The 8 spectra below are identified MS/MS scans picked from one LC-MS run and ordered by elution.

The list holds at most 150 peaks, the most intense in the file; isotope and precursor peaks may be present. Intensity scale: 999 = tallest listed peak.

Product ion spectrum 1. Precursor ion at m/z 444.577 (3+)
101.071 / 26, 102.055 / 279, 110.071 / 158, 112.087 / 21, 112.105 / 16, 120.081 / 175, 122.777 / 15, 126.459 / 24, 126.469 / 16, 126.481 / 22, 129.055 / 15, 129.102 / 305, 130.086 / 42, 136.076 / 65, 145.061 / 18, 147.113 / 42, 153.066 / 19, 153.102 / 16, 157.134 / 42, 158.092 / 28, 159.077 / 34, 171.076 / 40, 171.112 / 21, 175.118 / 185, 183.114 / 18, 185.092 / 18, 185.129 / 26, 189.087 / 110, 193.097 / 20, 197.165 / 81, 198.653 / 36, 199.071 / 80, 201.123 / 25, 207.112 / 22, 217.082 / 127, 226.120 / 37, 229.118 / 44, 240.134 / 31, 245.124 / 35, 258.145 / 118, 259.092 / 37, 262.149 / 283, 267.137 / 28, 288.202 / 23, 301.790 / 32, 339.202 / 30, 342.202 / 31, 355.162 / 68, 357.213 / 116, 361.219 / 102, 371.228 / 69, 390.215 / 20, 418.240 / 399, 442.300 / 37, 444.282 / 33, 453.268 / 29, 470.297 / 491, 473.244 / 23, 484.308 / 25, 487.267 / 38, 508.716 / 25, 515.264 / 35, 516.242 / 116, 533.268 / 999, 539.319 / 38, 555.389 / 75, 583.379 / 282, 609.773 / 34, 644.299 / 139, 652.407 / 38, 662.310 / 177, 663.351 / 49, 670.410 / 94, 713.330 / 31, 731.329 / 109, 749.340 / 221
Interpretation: KEVLISEN[Deamidated]GVSR
Assignment confidence: 0.99
Modified residues: deamidation on N8
Calculated monoisotopic mass: 1330.7092 Da
Explained intensity: 72%
From protein: LYC1 C-terminal domain-containing protein (SMACR_01318, A0A8S9A0B5)
Residues whose order the peaks leave open: K1-E2
Peak annotations: 175.118 y1; 262.149 y2; 361.219 y3; 418.240 y4; 533.268 y5; 267.137 y5++; 662.310 y6; 749.340 y7; 258.145 b2; 357.213 b3; 470.297 b4; 583.379 b5; 670.410 b6; 158.092 y1-NH3; 245.124 y2-NH3; 516.242 y5-NH3; 644.299 y6-H2O; 731.329 y7-H2O; 240.134 b2-H2O; 339.202 b3-H2O; 453.268 b4-NH3; 652.407 b6-H2O; 442.300 a4; 555.389 a5; 183.114 int. IS-H2O; 189.087 int. SE-CO; 199.071 int. SE-H2O; 201.123 int. IS; 217.082 int. SE; 229.118 int. EV; 342.202 int. EVL; 102.055 E immonium; 112.087 R-NH3 immonium

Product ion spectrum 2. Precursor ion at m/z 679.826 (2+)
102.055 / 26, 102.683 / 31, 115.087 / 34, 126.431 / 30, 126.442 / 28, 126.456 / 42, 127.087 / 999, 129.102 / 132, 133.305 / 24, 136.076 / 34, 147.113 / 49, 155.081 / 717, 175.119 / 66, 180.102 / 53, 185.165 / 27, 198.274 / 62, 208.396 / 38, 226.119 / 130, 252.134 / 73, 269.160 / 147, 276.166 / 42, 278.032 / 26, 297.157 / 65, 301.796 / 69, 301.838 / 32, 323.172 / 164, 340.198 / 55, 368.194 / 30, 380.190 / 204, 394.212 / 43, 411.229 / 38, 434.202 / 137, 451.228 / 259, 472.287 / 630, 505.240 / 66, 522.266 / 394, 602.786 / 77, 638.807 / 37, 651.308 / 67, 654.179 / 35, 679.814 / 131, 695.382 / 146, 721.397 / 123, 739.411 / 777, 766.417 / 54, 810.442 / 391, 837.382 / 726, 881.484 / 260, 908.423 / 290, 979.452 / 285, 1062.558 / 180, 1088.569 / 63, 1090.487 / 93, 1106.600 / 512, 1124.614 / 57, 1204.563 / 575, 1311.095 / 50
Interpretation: GPPQAAPTS[Phospho]PVTR
Assignment confidence: 0.90
Close rivals: GPPQAAPT[Phospho]SPVTR (0.10)
Modified residues: phosphorylation on S9
Calculated monoisotopic mass: 1357.6391 Da
Explained intensity: 81%
From protein: Elongator complex protein 6 (SMACR_05411, A0A8S8ZNH0)
Residues whose order the peaks leave open: P7-S9, P10-V11
Peak annotations (first sequence): 175.119 y1; 276.166 y2; 472.287 y4; 837.382 y7; 908.423 y8; 979.452 y9; 1204.563 y11; 602.786 y11++; 651.308 y12++; 155.081 b2; 252.134 b3; 380.190 b4; 451.228 b5; 522.266 b6; 739.411 y7-H3PO4; 810.442 y8-H3PO4; 881.484 y9-H3PO4; 1090.487 y10-NH3; 1106.600 y11-H3PO4; 434.202 b5-NH3; 505.240 b6-NH3; 127.087 a2; 226.119 int. PQ; 297.157 int. PQA; 323.172 int. PPQ; 368.194 int. PQAA

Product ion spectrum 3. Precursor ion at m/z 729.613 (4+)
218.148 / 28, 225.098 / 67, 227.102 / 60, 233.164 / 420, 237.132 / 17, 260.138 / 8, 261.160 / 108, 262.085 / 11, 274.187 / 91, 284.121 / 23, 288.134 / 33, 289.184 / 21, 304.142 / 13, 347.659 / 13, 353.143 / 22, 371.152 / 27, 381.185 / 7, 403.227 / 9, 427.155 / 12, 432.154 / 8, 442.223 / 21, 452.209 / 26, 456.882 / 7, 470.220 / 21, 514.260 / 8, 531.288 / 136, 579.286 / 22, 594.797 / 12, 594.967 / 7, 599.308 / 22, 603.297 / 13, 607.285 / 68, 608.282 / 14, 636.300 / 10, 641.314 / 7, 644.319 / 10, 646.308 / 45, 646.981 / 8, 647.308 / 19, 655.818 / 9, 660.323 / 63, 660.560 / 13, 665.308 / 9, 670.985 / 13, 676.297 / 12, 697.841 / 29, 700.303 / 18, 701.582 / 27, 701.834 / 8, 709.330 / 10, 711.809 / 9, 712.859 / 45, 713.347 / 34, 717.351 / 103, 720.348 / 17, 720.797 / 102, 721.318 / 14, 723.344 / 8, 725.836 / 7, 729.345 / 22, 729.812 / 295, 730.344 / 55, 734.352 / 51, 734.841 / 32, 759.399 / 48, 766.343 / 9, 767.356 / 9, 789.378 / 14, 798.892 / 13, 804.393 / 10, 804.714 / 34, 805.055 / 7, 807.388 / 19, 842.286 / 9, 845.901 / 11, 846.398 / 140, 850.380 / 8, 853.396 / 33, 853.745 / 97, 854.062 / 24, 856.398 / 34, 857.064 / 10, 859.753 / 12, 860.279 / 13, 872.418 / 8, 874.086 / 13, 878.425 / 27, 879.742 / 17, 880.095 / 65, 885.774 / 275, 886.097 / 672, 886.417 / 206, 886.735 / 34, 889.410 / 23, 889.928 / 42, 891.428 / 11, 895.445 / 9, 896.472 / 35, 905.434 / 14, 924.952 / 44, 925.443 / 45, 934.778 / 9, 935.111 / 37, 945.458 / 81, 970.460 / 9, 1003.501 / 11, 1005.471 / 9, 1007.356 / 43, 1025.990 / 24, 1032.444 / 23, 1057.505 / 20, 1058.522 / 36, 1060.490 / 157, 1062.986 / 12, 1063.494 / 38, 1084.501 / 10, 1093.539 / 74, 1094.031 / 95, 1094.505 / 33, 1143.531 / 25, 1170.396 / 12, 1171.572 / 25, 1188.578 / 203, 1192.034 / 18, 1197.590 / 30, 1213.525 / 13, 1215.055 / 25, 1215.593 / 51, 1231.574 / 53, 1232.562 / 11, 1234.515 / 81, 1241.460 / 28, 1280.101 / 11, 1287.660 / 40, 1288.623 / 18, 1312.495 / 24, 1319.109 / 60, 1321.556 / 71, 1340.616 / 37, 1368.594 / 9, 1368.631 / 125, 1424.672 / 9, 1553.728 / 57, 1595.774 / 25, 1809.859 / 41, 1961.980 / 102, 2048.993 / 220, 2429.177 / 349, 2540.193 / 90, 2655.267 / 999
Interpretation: IFPEGSVHSLASHEHVKDVEADQEVR
Assignment confidence: 0.99
Modified residues: none
Calculated monoisotopic mass: 2914.4209 Da
Explained intensity: 53%
From protein: Protein-serine/threonine kinase (SMACR_01802, A0A8S9A082)
Residues whose order the peaks leave open: G5-V7, V25-R26
Peak annotations: 274.187 y2; 403.227 y3; 531.288 y4; 646.308 y5; 717.351 y6; 846.398 y7; 945.458 y8; 1060.490 y9; 1188.578 y10; 594.797 y10++; 1287.660 y11; 644.319 y11++; 712.859 y12++; 1553.728 y13; 845.901 y14++; 889.410 y15++; 924.952 y16++; 1961.980 y17; 2048.993 y18; 1093.539 y19++; 2429.177 y22; 853.396 y23+++; 2655.267 y24; 885.774 y24+++; 934.778 y25+++; 261.160 b2; 514.260 y4-NH3; 1171.572 y10-NH3; 2540.193 y23-H2O; 1319.109 y24-H2O++; 233.164 a2; 225.098 int. HS; 227.102 int. PE; 237.132 int. VH; 284.121 int. PEG; 381.185 int. GSVH; 607.285 int. PEGSVH; 608.282 int. PEGSVH 13C; 647.308 y5 13C; 1094.031 y19++ 13C

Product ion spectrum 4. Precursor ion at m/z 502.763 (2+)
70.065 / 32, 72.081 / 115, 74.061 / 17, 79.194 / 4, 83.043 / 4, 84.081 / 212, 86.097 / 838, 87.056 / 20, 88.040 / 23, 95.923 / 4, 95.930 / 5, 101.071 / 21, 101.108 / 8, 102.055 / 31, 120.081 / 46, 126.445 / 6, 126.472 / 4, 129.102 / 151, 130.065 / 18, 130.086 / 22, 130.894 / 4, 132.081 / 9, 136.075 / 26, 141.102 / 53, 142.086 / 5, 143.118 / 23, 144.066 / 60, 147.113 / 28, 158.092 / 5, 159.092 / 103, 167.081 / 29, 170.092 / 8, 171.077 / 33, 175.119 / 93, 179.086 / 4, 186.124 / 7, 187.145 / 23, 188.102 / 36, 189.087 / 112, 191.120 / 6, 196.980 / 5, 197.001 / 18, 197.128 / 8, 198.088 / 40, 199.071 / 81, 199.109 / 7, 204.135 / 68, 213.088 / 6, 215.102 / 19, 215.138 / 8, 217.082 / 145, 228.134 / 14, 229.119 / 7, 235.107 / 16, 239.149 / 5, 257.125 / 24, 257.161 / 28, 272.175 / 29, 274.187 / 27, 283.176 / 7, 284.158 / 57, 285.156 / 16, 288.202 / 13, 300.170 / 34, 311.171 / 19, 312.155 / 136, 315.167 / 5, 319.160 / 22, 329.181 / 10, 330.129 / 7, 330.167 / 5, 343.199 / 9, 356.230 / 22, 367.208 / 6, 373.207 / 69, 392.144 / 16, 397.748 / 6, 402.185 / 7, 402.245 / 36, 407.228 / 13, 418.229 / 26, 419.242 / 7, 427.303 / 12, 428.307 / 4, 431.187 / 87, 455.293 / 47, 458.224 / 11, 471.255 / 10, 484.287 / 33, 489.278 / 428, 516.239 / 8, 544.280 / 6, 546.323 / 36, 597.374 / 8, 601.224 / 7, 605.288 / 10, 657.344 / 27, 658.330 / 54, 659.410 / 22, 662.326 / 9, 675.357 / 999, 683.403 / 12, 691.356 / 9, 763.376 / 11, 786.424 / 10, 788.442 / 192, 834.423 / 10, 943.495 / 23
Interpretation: N[Deamidated]TIWSQVR
Assignment confidence: 0.98
Modified residues: deamidation on N1
Calculated monoisotopic mass: 1003.5087 Da
Explained intensity: 66%
From protein: Fruit body lectin homologue (tap1, Q50IV4)
Residues whose order the peaks leave open: N1-T2
Peak annotations: 175.119 y1; 274.187 y2; 402.245 y3; 489.278 y4; 675.357 y5; 788.442 y6; 217.082 b2; 330.167 b3; 158.092 y1-NH3; 257.161 y2-NH3; 657.344 y5-H2O; 658.330 y5-NH3; 199.071 b2-H2O; 312.155 b3-H2O; 88.040 a1; 189.087 a2; 187.145 int. TI-CO; 197.128 int. TI-H2O; 215.138 int. TI; 228.134 int. QV; 272.175 int. IW-CO; 300.170 int. IW; 315.167 int. SQV; 72.081 V immonium; 74.061 T immonium; 86.097 L/I immonium; 101.071 Q immonium; 159.092 W immonium

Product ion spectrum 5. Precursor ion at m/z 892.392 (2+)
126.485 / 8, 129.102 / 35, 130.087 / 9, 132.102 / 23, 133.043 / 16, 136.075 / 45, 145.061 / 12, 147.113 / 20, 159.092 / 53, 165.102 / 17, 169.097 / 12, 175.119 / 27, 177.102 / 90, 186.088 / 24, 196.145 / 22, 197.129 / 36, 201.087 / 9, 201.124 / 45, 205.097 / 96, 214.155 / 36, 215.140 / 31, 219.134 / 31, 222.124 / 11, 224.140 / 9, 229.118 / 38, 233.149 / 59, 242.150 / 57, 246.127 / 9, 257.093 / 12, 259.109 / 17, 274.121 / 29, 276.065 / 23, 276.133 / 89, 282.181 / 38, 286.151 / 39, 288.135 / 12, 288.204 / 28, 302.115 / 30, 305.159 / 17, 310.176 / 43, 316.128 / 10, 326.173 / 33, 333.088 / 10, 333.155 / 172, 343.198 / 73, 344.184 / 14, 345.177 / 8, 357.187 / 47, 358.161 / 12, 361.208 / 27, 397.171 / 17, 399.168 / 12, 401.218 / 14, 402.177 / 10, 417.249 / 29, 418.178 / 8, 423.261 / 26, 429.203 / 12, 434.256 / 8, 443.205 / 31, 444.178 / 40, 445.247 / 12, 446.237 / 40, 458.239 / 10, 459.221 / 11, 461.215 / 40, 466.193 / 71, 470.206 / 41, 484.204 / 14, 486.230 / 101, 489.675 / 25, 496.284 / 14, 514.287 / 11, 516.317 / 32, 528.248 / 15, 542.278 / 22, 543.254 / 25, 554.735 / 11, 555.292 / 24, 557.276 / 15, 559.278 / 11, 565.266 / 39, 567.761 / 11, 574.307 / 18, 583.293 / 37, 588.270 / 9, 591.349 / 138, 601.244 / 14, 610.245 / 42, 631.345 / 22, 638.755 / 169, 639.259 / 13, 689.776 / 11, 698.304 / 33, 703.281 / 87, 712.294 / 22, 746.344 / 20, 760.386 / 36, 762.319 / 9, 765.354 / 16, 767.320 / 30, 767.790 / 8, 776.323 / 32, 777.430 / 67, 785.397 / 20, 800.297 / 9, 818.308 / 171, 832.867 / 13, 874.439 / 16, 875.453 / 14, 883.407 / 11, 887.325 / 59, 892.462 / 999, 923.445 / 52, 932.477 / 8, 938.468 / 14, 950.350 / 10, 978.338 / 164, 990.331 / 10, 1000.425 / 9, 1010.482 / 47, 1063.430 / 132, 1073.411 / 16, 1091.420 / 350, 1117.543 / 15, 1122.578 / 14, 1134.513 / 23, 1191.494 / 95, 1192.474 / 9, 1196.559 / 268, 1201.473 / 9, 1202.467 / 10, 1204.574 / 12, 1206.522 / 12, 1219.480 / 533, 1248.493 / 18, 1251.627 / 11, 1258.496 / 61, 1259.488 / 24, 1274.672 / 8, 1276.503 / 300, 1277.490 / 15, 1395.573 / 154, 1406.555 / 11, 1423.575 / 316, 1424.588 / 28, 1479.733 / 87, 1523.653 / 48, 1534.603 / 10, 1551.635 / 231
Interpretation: REAEGC[Carbamidomethyl]DC[Carbamidomethyl]LQGFQIT
Assignment confidence: 0.99
Modified residues: carbamidomethylation on C6 and carbamidomethylation on C8
Calculated monoisotopic mass: 1782.7665 Da
Explained intensity: 55%
Residues whose order the peaks leave open: R1-E2
Peak annotations: 233.149 y2; 361.208 y3; 286.151 b2; 357.187 b3; 486.230 b4; 543.254 b5; 703.281 b6; 818.308 b7; 978.338 b8; 489.675 b8++; 1091.420 b9; 1219.480 b10; 610.245 b10++; 1276.503 b11; 638.755 b11++; 1423.575 b12; 712.294 b12++; 1551.635 b13; 776.323 b13++; 832.867 b14++; 215.140 y2-H2O; 343.198 y3-H2O; 344.184 y3-NH3; 800.297 b7-H2O; 1073.411 b9-H2O; 1201.473 b10-H2O; 1202.467 b10-NH3; 601.244 b10-H2O++; 1258.496 b11-H2O; 1406.555 b12-NH3; 1534.603 b13-NH3; 767.320 b13-H2O++; 950.350 a8; 1063.430 a9; 1191.494 a10; 1395.573 a12; 177.102 int. GF-CO; 186.088 int. QG; 201.087 int. EA; 205.097 int. GF; 214.155 int. LQ-CO; 242.150 int. LQ; 246.127 int. C[Carbamidomethyl]L-CO; 274.121 int. C[Carbamidomethyl]L; 276.065 int. C[Carbamidomethyl]D; 276.133 int. FQ; 333.088 int. GC[Carbamidomethyl]D; 333.155 int. QGF; 402.177 int. C[Carbamidomethyl]LQ; 446.237 int. LQGF; 461.215 int. QGFQ; 133.043 C(cam) immonium; 639.259 b11++ 13C; 1259.488 b11-H2O 13C; 1424.588 b12 13C

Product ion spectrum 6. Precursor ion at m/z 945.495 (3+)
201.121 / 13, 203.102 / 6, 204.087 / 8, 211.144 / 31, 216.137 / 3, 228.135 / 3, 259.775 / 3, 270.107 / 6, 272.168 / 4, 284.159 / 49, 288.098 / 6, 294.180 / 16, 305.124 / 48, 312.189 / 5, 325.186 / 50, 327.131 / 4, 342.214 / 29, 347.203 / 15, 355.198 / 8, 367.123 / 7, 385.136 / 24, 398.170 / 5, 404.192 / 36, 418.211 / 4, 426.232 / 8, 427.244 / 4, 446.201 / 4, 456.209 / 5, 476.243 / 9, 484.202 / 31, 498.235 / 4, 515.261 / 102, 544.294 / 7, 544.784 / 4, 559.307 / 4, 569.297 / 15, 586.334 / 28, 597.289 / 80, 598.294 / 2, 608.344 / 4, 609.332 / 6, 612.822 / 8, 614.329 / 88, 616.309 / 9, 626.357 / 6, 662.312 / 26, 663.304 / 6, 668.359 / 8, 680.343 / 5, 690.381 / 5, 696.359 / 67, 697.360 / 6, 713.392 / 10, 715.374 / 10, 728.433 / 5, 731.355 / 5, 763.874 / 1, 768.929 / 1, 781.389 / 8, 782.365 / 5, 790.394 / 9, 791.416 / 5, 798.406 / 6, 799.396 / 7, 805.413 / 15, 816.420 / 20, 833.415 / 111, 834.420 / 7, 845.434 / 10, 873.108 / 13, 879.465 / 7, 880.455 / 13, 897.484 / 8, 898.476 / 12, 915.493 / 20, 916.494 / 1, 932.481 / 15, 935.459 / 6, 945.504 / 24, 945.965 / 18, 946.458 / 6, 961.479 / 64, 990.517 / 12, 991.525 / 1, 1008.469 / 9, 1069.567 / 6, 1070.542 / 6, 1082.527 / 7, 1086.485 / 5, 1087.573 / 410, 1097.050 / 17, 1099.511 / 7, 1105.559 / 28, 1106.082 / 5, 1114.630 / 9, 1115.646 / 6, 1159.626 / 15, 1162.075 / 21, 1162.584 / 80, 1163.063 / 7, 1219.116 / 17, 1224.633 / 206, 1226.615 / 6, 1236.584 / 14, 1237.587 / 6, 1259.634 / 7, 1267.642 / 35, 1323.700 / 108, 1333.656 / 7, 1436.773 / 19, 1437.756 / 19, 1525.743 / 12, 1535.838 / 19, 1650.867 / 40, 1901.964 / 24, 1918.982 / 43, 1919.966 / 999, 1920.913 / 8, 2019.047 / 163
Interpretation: VTTPINW[Trp->Kynurenin]VPGDDVIVHPSIKGEEATR
Assignment confidence: 0.85
Modified residues: oxidation to kynurenine on W7
Calculated monoisotopic mass: 2833.4610 Da
Explained intensity: 74%
From protein: Thioredoxin domain-containing protein (SMACR_07435, A0A8S8ZLW2)
Residues whose order the peaks leave open: V1-T2, T3-I5, P9-G10, S18-I19, G21-E22, A24-R26
Peak annotations: 347.203 y3; 476.243 y4; 662.312 y6; 790.394 y7; 990.517 y9; 1087.573 y10; 544.294 y10++; 1224.633 y11; 612.822 y11++; 1323.700 y12; 1436.773 y13; 1535.838 y14; 1650.867 y15; 1919.966 y18; 2019.047 y19; 1162.075 y21++; 201.121 b2; 626.357 b6; 816.420 b7; 915.493 b8; 1069.567 b10; 1070.542 y10-NH3; 1901.964 y18-H2O; 284.159 b3-H2O; 608.344 b6-H2O; 609.332 b6-NH3; 798.406 b7-H2O; 799.396 b7-NH3; 897.484 b8-H2O; 898.476 b8-NH3; 203.102 int. TT; 211.144 int. PI; 228.135 int. IN; 270.107 int. PGD; 294.180 int. TPI-H2O; 305.124 int. NW[Trp->Kynurenin]; 312.189 int. TPI; 325.186 int. PIN; 385.136 int. PGDD; 404.192 int. NW[Trp->Kynurenin]V; 426.232 int. TPIN; 484.202 int. PGDDV; 515.261 int. PINW[Trp->Kynurenin]; 597.289 int. PGDDVI; 614.329 int. PINW[Trp->Kynurenin]V; 598.294 int. PGDDVI 13C; 916.494 b8 13C; 991.525 y9 13C

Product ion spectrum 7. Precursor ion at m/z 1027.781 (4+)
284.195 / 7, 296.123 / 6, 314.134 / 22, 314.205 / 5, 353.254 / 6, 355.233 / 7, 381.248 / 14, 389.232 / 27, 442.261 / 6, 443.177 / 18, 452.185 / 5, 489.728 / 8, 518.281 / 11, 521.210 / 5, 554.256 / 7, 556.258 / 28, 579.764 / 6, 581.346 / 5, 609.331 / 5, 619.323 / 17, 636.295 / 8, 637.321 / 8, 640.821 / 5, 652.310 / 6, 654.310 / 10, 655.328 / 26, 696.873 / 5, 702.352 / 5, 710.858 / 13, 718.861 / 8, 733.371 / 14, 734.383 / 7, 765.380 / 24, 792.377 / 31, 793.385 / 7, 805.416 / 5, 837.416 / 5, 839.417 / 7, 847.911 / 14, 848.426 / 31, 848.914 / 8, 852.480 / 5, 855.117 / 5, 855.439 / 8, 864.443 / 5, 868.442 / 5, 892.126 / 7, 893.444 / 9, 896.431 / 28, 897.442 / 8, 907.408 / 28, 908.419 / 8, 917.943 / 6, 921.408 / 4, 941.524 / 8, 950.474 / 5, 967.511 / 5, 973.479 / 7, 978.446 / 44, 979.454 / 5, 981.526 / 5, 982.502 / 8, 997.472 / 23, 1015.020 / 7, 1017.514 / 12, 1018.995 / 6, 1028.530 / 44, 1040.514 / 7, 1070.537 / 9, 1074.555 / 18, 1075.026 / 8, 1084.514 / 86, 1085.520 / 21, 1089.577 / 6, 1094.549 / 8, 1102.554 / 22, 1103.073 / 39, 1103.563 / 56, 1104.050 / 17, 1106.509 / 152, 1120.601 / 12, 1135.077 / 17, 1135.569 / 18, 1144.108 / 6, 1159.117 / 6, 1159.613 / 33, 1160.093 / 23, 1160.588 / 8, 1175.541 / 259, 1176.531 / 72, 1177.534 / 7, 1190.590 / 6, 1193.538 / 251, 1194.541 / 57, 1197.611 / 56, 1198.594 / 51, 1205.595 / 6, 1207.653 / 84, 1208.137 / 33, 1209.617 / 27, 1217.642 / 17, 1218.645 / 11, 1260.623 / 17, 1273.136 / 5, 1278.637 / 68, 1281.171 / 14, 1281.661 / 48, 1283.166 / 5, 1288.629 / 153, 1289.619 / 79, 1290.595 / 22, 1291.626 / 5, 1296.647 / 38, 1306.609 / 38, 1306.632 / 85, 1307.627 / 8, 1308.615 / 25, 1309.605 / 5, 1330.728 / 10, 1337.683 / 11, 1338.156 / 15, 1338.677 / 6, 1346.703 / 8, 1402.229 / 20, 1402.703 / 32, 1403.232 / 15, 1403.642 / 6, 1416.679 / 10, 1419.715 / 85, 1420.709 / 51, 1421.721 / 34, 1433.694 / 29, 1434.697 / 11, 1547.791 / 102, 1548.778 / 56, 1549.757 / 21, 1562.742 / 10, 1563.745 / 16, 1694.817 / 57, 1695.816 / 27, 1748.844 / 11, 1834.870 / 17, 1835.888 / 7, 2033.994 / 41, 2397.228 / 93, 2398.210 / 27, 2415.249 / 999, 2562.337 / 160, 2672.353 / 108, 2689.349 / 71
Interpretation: PTDELVHDAQSIIQFPIGLAQSGKEHVLSTYNTELEK
Assignment confidence: 0.99
Modified residues: none
Calculated monoisotopic mass: 4107.0801 Da
Explained intensity: 53%
From protein: CAP20 protein (SMACR_08248, A0A8S8ZSI2)
Residues whose order the peaks leave open: T2-D3, G18-L19, A20-Q21, S22-G23, L35-K37
Peak annotations: 389.232 y3; 518.281 y4; 619.323 y5; 733.371 y6; 896.431 y7; 997.472 y8; 1084.514 y9; 1197.611 y10; 1296.647 y11; 1433.694 y12; 1562.742 y13; 917.943 y16++; 2033.994 y18; 1017.514 y18++; 1102.554 y20++; 1159.117 y21++; 1207.653 y22++; 805.416 y22+++; 1281.171 y23++; 2689.349 y24; 1337.683 y36+++; 314.134 b3; 443.177 b4; 556.258 b5; 655.328 b6; 792.377 b7; 907.408 b8; 978.446 b9; 489.728 b9++; 1106.509 b10; 1193.538 b11; 1306.632 b12; 1419.715 b13; 1547.791 b14; 1694.817 b15; 847.911 b15++; 1209.617 b23++; 1338.156 b25++; 1278.637 y11-H2O; 1416.679 y12-NH3; 837.416 y14-NH3++; 973.479 y17-NH3++; 2397.228 y22-NH3; 2672.353 y24-NH3; 296.123 b3-H2O; 637.321 b6-H2O; 1175.541 b11-H2O; 1288.629 b12-H2O; 1402.703 b13-NH3; 765.380 b14-H2O++; 839.417 b15-NH3++; 284.195 int. IGL; 314.205 int. SII; 355.233 int. IIQ; 381.248 int. PIGL; 442.261 int. QSII; 452.185 int. HDAQ; 793.385 b7 13C; 897.442 y7 13C; 908.419 b8 13C; 979.454 b9 13C; 1085.520 y9 13C; 1194.541 b11 13C; 1307.627 b12 13C; 1420.709 b13 13C; 1421.721 b13 13C2; 1434.697 y12 13C; 1563.745 y13 13C; 1695.816 b15 13C

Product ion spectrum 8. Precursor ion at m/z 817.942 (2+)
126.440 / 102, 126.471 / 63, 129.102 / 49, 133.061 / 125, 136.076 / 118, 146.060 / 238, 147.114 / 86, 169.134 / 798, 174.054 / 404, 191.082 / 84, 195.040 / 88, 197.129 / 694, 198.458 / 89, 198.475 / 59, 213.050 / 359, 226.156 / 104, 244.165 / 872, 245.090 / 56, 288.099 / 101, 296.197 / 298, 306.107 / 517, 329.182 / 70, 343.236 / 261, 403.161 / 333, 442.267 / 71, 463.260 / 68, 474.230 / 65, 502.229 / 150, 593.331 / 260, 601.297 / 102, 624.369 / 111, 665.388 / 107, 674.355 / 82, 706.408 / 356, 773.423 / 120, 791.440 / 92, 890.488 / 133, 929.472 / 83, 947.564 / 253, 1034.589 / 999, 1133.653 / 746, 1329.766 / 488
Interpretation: DW[Trp->Kynurenin]PVVSQILSYVPK
Assignment confidence: 0.90
Modified residues: oxidation to kynurenine on W2
Calculated monoisotopic mass: 1633.8716 Da
Explained intensity: 78%
From protein: alpha-1,2-Mannosidase (SMACR_03884, A0A8S8ZS51)
Residues whose order the peaks leave open: D1-W2, Q7-I8, S10-Y11
Peak annotations: 147.114 y1; 244.165 y2; 343.236 y3; 593.331 y5; 706.408 y6; 947.564 y8; 1034.589 y9; 1133.653 y10; 1329.766 y12; 665.388 y12++; 306.107 b2; 403.161 b3; 502.229 b4; 601.297 b5; 929.472 b8; 129.102 y1-H2O; 226.156 y2-H2O; 288.099 b2-H2O; 169.134 int. PV-CO; 197.129 int. PV; 296.197 int. PVV; 329.182 int. SQI; 442.267 int. SQIL; 624.369 int. PVVSQI; 136.076 Y immonium

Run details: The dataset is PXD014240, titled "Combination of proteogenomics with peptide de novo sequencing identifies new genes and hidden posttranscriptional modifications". The origin of the sample is Sordaria macrospora. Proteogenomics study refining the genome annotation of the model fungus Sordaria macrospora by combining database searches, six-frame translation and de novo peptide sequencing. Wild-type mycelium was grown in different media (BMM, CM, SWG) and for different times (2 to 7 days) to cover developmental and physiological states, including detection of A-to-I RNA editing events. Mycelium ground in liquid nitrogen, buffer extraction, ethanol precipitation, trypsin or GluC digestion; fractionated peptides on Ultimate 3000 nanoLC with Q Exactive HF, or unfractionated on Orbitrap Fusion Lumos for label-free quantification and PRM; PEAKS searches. Sample conditions: strain: R19027 (wild type); genotype: wild type; genome: PRJNA391581; material: mycelium; time: 7 days; medium: BMM liquid medium; method: trypsin digestion, pH 8. Cleaved with trypsin.